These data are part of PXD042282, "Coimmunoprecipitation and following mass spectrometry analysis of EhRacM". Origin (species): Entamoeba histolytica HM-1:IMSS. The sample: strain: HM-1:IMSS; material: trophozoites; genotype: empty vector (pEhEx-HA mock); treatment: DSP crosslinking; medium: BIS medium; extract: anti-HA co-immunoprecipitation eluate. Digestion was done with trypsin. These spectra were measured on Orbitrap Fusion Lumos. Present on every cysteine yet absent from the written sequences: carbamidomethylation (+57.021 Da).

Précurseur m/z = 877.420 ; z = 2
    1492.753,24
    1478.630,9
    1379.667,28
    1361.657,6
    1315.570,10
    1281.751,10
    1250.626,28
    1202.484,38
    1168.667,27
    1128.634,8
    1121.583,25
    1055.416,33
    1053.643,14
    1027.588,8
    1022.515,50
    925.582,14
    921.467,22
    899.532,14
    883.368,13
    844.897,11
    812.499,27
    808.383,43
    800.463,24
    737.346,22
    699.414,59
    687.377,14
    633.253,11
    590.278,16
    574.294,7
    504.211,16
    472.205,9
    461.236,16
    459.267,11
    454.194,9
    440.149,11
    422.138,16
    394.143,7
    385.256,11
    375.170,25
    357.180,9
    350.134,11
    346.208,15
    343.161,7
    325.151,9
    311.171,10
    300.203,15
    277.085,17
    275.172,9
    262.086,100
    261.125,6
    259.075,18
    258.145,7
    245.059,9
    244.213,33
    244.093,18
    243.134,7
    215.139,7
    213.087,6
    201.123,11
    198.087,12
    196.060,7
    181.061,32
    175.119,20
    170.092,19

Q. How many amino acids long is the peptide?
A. Peptide length = 15 residues.

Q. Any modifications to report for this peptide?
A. Yes, this peptide carries oxidation on M2.

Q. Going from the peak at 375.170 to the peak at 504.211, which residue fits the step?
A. The gap comes to 129.041. The residue that fits is glutamate (E), residue mass 129.043.

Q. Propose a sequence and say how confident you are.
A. NM(ox)LEEVTIAFEDAQK
Assignment confidence: confident, 99%

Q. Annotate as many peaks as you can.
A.
262.086 → b2
1022.515 → y9
808.383 → y7
1379.667 → y12
1250.626 → y11
375.170 → b3
1121.583 → y10
1492.753 → y13
921.467 → y8
737.346 → y6
590.278 → y5
504.211 → b4
461.236 → y4
346.208 → y3
198.087 → b2-CH4SO
201.123 → internal VT
633.253 → b5
311.171 → b3-CH4SO
275.172 → y2
245.059 → b2-NH3
258.145 → y2-NH3
215.139 → internal TI
243.134 → internal LE
1361.657 → y12-H2O
261.125 → internal M(ox)L

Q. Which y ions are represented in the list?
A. y2, y3, y4, y5, y6, y7, y8, y9, y10, y11, y12 and y13.

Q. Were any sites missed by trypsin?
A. No.

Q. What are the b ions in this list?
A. b2, b3, b4 and b5.

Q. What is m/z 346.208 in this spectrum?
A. m/z 346.208: y3, the last 3 residues (AQK), charge 1+.